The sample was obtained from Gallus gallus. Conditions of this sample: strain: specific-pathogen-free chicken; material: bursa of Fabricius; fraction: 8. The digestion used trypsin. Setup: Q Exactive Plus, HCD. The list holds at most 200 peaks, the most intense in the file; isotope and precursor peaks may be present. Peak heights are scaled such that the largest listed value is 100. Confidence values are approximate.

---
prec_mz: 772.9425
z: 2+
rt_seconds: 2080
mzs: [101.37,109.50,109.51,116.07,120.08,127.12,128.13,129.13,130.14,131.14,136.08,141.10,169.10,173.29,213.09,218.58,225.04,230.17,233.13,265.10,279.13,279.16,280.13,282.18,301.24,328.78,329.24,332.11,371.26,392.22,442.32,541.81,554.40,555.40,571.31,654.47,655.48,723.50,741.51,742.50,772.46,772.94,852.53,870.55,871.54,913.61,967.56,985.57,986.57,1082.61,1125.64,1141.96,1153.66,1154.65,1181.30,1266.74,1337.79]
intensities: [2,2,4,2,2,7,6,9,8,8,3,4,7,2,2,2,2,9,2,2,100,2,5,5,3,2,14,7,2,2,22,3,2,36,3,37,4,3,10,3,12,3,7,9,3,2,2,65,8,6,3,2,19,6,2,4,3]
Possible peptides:
- [+229.1629]-VLIVSEDPALPY 99%
Modifications: a TMT 6/10/11-plex tag on the N-terminus | Chemical formula: C70[13C]4H118N13[15N]O21 | Theoretical neutral mass: 1543.8701 Da | Precursor error: +0.3 ppm | Matched intensity: 84% | Cleavages seen: 10 of 11 | Observed mass: 1543.870 Da | Cleavage: one end was not made by the enzyme | Residues the ladder does not order: P11-Y12
Annotated peaks: 127.12 [tag reporter], 128.13 [tag reporter], 129.13 [tag reporter], 130.14 [tag reporter], 131.14 [tag reporter], 136.08 [Imm-Y], 141.10 [internal PA-CO], 169.10 [internal PA], 213.09 [internal DP], 230.17 [whole tag], 279.13 [y2], 280.13 [y2 isotope], 282.18 [internal PAL], 301.24 [a1], 329.24 [b1], 332.11 [internal SED], 392.22 [y3], 442.32 [b2], 555.40 [b3], 654.47 [b4], 655.48 [b4 isotope], 723.50 [b5-H2O], 741.51 [b5], 772.94 [precursor++], 852.53 [b6-H2O], 870.55 [b6], 967.56 [b7-H2O], 985.57 [b7], 1082.61 [b8], 1153.66 [b9], 1266.74 [b10]